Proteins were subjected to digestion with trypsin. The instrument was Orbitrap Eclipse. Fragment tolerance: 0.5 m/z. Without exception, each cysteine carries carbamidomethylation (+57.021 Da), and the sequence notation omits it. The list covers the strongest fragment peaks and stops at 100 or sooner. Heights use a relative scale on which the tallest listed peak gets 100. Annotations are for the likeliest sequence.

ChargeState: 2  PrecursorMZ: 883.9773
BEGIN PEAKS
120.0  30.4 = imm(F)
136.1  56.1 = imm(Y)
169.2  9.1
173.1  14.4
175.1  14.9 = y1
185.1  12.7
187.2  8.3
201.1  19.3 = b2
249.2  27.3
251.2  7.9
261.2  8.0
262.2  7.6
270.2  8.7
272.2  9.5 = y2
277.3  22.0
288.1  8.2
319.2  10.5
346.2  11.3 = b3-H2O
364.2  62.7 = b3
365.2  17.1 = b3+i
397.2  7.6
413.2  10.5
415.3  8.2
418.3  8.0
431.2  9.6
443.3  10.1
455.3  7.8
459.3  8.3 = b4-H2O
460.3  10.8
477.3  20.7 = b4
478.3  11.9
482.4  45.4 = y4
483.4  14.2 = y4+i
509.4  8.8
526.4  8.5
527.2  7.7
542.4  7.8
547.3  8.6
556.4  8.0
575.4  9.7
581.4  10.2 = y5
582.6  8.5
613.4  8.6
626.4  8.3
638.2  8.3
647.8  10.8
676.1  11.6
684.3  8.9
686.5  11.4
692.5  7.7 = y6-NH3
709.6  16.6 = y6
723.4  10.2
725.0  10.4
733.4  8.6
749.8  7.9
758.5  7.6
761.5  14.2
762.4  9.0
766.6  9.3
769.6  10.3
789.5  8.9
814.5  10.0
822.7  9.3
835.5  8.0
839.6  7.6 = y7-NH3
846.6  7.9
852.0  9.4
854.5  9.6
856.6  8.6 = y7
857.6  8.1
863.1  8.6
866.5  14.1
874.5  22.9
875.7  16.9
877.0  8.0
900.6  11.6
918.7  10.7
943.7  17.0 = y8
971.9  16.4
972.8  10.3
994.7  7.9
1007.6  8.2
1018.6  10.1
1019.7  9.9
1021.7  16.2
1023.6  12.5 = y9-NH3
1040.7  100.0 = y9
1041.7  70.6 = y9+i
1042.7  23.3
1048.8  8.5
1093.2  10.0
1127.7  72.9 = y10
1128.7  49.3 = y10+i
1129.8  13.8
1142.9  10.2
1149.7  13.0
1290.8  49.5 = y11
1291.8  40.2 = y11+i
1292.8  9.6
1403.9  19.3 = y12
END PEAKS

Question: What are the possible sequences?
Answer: SLYLYSPSFQVPLPR (99%)

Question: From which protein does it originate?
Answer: RNA polymerase II associated Paf1 complex component PAF1 (PAF1, A0A125YK22), residues 47 to 61.

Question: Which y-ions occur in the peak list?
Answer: y1, y2, y4, y5, y6, y7, y8, y9, y10, y11 and y12.